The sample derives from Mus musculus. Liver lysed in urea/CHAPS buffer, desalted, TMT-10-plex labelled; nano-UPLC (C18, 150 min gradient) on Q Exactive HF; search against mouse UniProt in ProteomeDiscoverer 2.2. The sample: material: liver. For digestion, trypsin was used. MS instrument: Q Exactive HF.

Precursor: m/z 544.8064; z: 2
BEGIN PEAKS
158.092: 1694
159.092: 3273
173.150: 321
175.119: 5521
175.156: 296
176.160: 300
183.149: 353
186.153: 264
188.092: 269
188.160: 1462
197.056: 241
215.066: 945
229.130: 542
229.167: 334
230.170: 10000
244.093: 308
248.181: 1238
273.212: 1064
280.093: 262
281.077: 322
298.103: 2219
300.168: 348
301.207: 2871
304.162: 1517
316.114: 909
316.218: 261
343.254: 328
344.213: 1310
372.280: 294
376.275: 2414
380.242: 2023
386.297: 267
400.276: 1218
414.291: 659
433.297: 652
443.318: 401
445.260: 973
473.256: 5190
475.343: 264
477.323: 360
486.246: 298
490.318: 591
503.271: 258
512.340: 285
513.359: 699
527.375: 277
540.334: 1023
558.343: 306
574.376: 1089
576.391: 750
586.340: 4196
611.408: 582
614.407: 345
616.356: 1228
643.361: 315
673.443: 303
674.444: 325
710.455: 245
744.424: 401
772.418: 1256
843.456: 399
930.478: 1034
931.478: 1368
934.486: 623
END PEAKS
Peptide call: [+229.1629]-NELWAAR
How sure: firm
Formula: C46[13C]4H78N13[15N]O13
Error: +0.5 ppm
Matched intensity: 52%
Cleavages seen: 6 of 6
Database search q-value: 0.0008
Source protein: Probable D-lactate dehydrogenase, mitochondrial (Ldhd, Q7TNG8)
Species: Mus musculus
Measured neutral mass: 1087.598 Da
Peak labels:
BEGIN PEAKS
158.092: 1694 y1-NH3
159.092: 3273 imm W
173.150: 321 none
175.119: 5521 y1
175.156: 296 none
176.160: 300 none
183.149: 353 none
186.153: 264 none
188.092: 269 none
188.160: 1462 none
197.056: 241 none
215.066: 945 none
229.130: 542 y2-NH3
229.167: 334 none
230.170: 10000 whole tag
244.093: 308 none
248.181: 1238 none
273.212: 1064 none
280.093: 262 none
281.077: 322 none
298.103: 2219 none
300.168: 348 y3-NH3
301.207: 2871 none
304.162: 1517 none
316.114: 909 none
316.218: 261 a1
343.254: 328 none
344.213: 1310 b1
372.280: 294 none
376.275: 2414 none
380.242: 2023 none
386.297: 267 none
400.276: 1218 none
414.291: 659 none
433.297: 652 none
443.318: 401 none
445.260: 973 a2
473.256: 5190 b2
475.343: 264 none
477.323: 360 none
486.246: 298 y4-NH3
490.318: 591 none
503.271: 258 y4
512.340: 285 none
513.359: 699 none
527.375: 277 none
540.334: 1023 none
558.343: 306 a3
574.376: 1089 none
576.391: 750 none
586.340: 4196 b3
611.408: 582 none
614.407: 345 none
616.356: 1228 y5
643.361: 315 none
673.443: 303 none
674.444: 325 none
710.455: 245 none
744.424: 401 a4
772.418: 1256 b4
843.456: 399 b5
930.478: 1034 none
931.478: 1368 none
934.486: 623 none
END PEAKS